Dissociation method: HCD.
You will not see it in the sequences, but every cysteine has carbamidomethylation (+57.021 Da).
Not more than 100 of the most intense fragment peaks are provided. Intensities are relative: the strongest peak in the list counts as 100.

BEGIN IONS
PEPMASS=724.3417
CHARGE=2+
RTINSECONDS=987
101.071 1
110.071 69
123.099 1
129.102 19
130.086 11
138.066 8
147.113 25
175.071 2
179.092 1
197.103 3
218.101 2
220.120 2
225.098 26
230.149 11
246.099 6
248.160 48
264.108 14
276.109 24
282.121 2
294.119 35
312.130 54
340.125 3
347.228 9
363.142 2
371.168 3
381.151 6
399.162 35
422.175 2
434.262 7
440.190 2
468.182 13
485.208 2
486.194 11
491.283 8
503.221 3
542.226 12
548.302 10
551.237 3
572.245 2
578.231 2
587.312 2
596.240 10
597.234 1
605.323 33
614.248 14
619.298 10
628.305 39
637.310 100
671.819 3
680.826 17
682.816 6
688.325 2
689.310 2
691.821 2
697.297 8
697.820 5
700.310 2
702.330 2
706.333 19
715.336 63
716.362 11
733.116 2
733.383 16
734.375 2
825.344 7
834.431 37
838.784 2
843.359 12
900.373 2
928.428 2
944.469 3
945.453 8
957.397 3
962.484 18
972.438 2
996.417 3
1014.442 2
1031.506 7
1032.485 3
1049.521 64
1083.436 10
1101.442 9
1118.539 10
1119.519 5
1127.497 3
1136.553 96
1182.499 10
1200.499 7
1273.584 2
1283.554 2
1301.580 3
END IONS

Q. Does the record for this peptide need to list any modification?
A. None.

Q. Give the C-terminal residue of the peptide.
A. Lysine (K).

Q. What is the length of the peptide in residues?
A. Length: 15 residues.

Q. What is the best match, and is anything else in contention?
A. SSHSSQTQGGGSVTK (0.99)

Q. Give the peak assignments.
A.
mz,ion
101.071,Imm-Q
110.071,Imm-H
129.102,y1-H2O
130.086,y1-NH3
147.113,y1
175.071,b2
197.103,SH-CO internal
225.098,SH internal
230.149,y2-H2O
248.160,y2
294.119,b3-H2O
312.130,b3
347.228,y3
371.168,a4
381.151,b4-H2O
399.162,b4
434.262,y4
440.190,HSSQ internal
468.182,b5-H2O
486.194,b5
491.283,y5
542.226,b12-H2O(2+)
548.302,y6
551.237,b12(2+)
587.312,y7-H2O
596.240,b6-H2O
605.323,y7
614.248,b6
628.305,y13-H2O(2+)
637.310,y13(2+)
671.819,y14-H2O(2+)
680.826,y14(2+)
697.297,b7-H2O
715.336,precursor-H2O(2+)
716.362,y8-NH3
733.383,y8
825.344,b8-H2O
834.431,y9
843.359,b8
900.373,b9
944.469,y10-H2O
945.453,y10-NH3
957.397,b10
962.484,y10
996.417,b11-H2O
1031.506,y11-H2O
1032.485,y11-NH3
1049.521,y11
1083.436,b12-H2O
1118.539,y12-H2O
1119.519,y12-NH3
1136.553,y12
1182.499,b13-H2O
1273.584,a14
1283.554,b14-H2O
1301.580,b14

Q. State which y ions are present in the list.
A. y1, y2, y3, y4, y5, y6, y7, y8, y9, y10, y11, y12, y13 and y14.

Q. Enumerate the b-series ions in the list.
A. b2, b3, b4, b5, b6, b8, b9, b10, b12 and b14.

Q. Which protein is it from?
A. Prelamin-A/C (LMNA, P02545), residues 403 to 417.